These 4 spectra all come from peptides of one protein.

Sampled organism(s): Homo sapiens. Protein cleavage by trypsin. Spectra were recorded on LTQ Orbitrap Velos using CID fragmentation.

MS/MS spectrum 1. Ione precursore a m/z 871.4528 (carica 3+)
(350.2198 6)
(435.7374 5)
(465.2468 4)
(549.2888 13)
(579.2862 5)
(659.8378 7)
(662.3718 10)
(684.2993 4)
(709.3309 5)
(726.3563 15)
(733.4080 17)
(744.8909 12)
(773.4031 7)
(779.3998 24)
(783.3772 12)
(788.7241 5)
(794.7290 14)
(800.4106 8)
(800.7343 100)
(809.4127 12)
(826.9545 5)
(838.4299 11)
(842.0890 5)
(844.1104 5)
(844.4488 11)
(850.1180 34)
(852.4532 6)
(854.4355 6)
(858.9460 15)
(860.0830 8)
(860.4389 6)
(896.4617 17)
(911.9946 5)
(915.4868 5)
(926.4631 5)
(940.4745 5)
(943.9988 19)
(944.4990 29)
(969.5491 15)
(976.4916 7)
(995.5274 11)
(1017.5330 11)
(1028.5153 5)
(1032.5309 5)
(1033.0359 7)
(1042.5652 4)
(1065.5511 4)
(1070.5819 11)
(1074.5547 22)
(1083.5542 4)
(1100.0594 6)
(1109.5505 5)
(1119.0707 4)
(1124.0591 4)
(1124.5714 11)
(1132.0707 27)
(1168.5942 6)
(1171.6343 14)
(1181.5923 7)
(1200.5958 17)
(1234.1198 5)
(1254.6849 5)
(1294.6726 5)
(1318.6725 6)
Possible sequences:
1) VIHDNFGIVEGLM[Oxidation]TTVHAITATQ[Deamidated]K - 85%
Peak labels: 350.2198 -> b3, 435.7374 -> y8 2+, 465.2468 -> b4, 549.2888 -> y5, 579.2862 -> b5, 659.8378 -> y12 2+, 662.3718 -> y6, 709.3309 -> b6-NH3, 726.3563 -> b6, 733.4080 -> y7, 744.8909 -> y14 2+, 783.3772 -> b7, 800.4106 -> y15-H2O 2+, 800.7343 -> y22 3+, 809.4127 -> y15 2+, 838.4299 -> y23 3+, 850.1180 -> prec-CH4SO 3+, 852.4532 -> y8-H2O, 858.9460 -> y16 2+, 896.4617 -> b8, 911.9946 -> y18-CH4SO 2+, 915.4868 -> y17 2+, 940.4745 -> b17 2+, 943.9988 -> y18 2+, 944.4990 -> y18 2+ M+1, 995.5274 -> b9, 1017.5330 -> y19 2+, 1032.5309 -> b19 2+, 1033.0359 -> b19 2+ M+1, 1065.5511 -> y20-H2O 2+, 1070.5819 -> y10, 1074.5547 -> y20 2+, 1124.5714 -> b10, 1132.0707 -> y21 2+, 1168.5942 -> y22-CH4SO 2+, 1171.6343 -> y11, 1181.5923 -> b11, 1200.5958 -> y22 2+, 1294.6726 -> b12, 1318.6725 -> y12

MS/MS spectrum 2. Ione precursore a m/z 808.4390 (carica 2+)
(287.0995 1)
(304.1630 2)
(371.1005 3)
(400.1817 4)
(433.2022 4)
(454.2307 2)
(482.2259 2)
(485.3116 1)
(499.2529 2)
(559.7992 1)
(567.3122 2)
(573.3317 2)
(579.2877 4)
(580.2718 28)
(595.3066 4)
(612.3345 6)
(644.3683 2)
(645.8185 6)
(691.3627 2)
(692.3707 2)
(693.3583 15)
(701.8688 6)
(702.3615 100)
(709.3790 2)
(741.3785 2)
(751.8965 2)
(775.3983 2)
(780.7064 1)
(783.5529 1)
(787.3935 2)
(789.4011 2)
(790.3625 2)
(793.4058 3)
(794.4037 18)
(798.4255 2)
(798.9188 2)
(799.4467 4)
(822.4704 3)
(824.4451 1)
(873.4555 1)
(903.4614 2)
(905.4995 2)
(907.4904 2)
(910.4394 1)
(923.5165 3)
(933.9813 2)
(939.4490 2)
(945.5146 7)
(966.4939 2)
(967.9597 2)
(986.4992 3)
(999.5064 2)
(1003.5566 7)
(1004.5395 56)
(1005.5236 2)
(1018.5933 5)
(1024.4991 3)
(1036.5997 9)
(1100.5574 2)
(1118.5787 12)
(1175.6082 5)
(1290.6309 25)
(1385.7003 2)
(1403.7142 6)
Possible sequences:
1) LVIN[Deamidated]GNPITIFQ[Deamidated]ER - 99%
Peak labels: 287.0995 -> internal-N[Deamidated]GN, 304.1630 -> y2, 400.1817 -> internal-IN[Deamidated]GN, 433.2022 -> y3, 559.7992 -> y9 2+, 580.2718 -> y4, 595.3066 -> b6-NH3, 612.3345 -> b6, 645.8185 -> y11 2+, 693.3583 -> y5, 702.3615 -> y12 2+, 709.3790 -> b7, 751.8965 -> y13 2+, 794.4037 -> y6, 822.4704 -> b8, 905.4995 -> b9-H2O, 907.4904 -> y7, 923.5165 -> b9, 1004.5395 -> y8, 1018.5933 -> b10-H2O, 1036.5997 -> b10, 1118.5787 -> y9, 1175.6082 -> y10, 1290.6309 -> y11, 1385.7003 -> y12-H2O, 1403.7142 -> y12

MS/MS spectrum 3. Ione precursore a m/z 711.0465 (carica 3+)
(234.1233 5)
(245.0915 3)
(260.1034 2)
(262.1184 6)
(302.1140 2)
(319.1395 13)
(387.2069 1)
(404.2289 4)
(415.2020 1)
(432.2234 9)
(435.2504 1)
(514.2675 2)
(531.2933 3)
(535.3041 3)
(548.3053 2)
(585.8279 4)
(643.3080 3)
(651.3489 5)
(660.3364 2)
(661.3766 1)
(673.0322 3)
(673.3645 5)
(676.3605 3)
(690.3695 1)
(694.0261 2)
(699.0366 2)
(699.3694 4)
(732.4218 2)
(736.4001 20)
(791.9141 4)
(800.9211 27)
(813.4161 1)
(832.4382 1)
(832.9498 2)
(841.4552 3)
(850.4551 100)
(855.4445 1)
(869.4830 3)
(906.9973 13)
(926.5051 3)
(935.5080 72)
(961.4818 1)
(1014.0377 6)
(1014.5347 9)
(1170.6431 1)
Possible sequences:
1) NFGIVEGLMTTVHAITATQK - 99%
Peak labels: 234.1233 -> a2, 245.0915 -> b2-NH3, 262.1184 -> b2, 302.1140 -> b3-NH3, 319.1395 -> b3, 404.2289 -> a4, 415.2020 -> b4-NH3, 432.2234 -> b4, 435.2504 -> y8 2+, 514.2675 -> b5-NH3, 531.2933 -> b5, 535.3041 -> y10 2+, 548.3053 -> y5, 585.8279 -> y11 2+, 643.3080 -> b6-NH3, 651.3489 -> y12 2+, 660.3364 -> b6, 673.0322 -> y19 3+, 673.3645 -> y19 3+ M+1, 699.3694 -> y13-NH3 2+, 732.4218 -> y7, 736.4001 -> y14 2+, 791.9141 -> y15-H2O 2+, 800.9211 -> y15 2+, 813.4161 -> b8-NH3, 841.4552 -> y16-H2O 2+, 850.4551 -> y16 2+, 869.4830 -> y8, 906.9973 -> y17 2+, 926.5051 -> y18-H2O 2+, 935.5080 -> y18 2+, 961.4818 -> b9, 1170.6431 -> y11

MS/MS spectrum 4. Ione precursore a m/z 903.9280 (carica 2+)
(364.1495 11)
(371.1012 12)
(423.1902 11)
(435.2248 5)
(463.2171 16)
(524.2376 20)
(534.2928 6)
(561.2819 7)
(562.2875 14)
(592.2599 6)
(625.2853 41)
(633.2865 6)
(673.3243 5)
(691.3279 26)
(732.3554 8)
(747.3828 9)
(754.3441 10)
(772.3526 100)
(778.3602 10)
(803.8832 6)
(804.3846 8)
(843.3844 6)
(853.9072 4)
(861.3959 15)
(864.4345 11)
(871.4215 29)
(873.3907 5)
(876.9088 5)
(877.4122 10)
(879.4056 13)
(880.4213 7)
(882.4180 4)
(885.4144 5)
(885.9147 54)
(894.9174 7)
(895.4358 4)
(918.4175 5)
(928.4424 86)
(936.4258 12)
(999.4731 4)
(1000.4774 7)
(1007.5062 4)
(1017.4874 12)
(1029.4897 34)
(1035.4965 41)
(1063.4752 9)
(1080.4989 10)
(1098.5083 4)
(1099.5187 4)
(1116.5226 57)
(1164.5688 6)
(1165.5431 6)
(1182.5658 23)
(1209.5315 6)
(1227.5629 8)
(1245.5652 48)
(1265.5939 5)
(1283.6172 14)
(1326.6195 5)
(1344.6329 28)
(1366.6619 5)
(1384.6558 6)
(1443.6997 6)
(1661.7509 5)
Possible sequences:
1) AEYVVESTGVFTTM[Oxidation]EK - 99%
Peak labels: 364.1495 -> b3, 423.1902 -> y3, 435.2248 -> a4, 463.2171 -> b4, 524.2376 -> y4, 534.2928 -> a5, 562.2875 -> b5, 625.2853 -> y5, 673.3243 -> b6-H2O, 691.3279 -> b6, 754.3441 -> y6-H2O, 772.3526 -> y6, 778.3602 -> b7, 803.8832 -> y14 2+, 804.3846 -> y14 2+ M+1, 861.3959 -> b8-H2O, 871.4215 -> y7, 879.4056 -> b8, 894.9174 -> prec-H2O 2+, 918.4175 -> b9-H2O, 928.4424 -> y8, 936.4258 -> b9, 1007.5062 -> a10, 1017.4874 -> b10-H2O, 1029.4897 -> y9, 1035.4965 -> b10, 1098.5083 -> y10-H2O, 1099.5187 -> y10-H2O M+1, 1116.5226 -> y10, 1182.5658 -> b11, 1227.5629 -> y11-H2O, 1245.5652 -> y11, 1265.5939 -> b12-H2O, 1283.6172 -> b12, 1326.6195 -> y12-H2O, 1344.6329 -> y12, 1366.6619 -> b13-H2O, 1384.6558 -> b13, 1443.6997 -> y13

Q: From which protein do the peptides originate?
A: Glyceraldehyde-3-phosphate dehydrogenase (GAPDH, P04406).

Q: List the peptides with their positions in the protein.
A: LVINGNPITIFQER (67-80), AEYVVESTGVFTTMEK (92-107), VIHDNFGIVEGLMTTVHAITATQK (163-186), NFGIVEGLMTTVHAITATQK (167-186).

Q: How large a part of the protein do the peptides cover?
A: 54 of 335 residues; coverage 16%.